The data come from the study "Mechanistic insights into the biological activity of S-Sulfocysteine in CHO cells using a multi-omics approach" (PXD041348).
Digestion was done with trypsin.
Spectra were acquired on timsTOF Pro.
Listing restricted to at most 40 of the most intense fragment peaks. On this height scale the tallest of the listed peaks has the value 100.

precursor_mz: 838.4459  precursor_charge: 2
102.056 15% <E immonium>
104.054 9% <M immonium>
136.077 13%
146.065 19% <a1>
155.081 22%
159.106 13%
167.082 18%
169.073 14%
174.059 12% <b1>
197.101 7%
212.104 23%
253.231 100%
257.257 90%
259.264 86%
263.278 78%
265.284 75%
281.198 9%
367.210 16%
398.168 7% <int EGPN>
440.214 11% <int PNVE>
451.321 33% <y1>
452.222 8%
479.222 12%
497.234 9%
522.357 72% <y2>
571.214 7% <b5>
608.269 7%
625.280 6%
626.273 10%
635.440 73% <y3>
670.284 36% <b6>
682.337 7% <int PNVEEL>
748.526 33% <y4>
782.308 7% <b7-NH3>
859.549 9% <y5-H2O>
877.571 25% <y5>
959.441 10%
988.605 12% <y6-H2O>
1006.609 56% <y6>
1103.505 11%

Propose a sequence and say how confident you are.
1) (+42.01)-MEGPNVEELLAK(+304.21) (99%)

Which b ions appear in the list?
b1, b5 and b6.